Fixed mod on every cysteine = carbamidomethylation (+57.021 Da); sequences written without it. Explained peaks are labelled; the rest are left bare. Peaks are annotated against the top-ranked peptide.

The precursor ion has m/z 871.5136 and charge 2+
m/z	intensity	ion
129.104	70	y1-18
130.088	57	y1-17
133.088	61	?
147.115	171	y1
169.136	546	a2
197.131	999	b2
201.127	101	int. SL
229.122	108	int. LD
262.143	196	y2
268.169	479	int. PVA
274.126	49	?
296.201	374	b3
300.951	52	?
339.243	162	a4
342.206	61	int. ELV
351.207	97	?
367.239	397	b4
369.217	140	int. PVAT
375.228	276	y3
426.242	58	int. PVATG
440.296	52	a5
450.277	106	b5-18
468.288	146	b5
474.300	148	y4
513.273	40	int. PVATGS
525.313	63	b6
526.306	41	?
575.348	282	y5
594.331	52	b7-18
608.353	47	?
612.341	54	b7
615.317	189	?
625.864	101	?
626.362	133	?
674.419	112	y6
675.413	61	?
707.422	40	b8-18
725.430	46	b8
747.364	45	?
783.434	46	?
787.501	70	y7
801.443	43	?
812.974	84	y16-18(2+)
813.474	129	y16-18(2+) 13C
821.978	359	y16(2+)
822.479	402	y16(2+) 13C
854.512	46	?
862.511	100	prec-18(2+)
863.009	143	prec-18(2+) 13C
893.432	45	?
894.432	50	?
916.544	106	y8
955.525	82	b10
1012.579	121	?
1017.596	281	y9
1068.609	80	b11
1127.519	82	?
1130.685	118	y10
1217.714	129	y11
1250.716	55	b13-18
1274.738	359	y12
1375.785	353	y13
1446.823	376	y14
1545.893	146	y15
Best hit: VPVATGSLTELVTVLDK (99%)
Mass error: +14.5 ppm
Explained intensity: 87%
Bond coverage: 16 of 16
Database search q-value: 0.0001
Order not fixed by the main ion series: none

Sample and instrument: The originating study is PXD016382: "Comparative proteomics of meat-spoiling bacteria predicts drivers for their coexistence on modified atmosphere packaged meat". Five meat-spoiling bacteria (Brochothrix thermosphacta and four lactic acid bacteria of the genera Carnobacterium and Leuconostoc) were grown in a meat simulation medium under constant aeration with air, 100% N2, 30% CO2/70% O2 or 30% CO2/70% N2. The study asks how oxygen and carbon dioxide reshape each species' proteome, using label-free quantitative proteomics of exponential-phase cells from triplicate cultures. Recorded for this sample: material: bacterial cells; medium: meat simulation medium; time: exponential growth phase. Proteins were proteolysed with trypsin. Tandem mass spectra were obtained on Q Exactive HF-X by means of HCD fragmentation.